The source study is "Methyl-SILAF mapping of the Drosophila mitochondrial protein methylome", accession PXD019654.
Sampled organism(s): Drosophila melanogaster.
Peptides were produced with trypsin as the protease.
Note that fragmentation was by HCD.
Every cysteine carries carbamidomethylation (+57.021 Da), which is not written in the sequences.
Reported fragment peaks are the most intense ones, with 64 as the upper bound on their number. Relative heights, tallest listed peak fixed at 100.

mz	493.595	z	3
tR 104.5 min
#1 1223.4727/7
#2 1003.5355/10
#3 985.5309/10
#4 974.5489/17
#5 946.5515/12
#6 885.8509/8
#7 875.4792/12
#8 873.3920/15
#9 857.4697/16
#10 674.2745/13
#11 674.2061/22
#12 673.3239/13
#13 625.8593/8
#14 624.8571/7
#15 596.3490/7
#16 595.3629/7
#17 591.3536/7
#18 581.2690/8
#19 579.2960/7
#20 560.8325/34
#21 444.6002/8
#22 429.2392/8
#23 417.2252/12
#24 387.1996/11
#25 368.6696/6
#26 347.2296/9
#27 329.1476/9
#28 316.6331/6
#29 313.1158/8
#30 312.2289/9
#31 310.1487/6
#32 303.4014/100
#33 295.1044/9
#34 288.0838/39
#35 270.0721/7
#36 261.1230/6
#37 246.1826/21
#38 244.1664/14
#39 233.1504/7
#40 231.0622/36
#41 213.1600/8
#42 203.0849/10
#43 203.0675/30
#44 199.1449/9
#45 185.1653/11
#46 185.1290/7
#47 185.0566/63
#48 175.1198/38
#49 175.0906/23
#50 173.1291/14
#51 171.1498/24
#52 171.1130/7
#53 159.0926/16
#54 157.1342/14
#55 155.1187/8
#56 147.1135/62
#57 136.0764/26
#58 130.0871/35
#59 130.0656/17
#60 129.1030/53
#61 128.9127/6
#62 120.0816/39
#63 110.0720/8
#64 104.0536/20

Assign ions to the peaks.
{"120.0816": "F immonium", "129.1030": "y1-H2O", "130.0871": "y1-NH3", "136.0764": "Y immonium", "147.1135": "y1", "203.0675": "a2", "231.0622": "b2", "246.1826": "y2", "270.0721": "b3-H2O", "288.0838": "b3", "347.2296": "y3", "417.2252": "internal-PYR", "560.8325": "y9²⁺", "591.3536": "y5", "596.3490": "y10²⁺", "624.8571": "y11²⁺"}

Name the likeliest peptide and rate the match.
  DDGAPYRIPFTVK 99%

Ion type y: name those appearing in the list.
y1, y2, y3, y5, y9, y10 and y11.

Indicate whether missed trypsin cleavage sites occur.
The sequence shows 1: after R7.

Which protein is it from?
Alpha-galactosidase (CT24026, Q7K127), residues 357 to 369.

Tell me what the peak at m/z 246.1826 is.
mz=246.1826; ion=y2; description=the last 2 residues (VK), charge 1+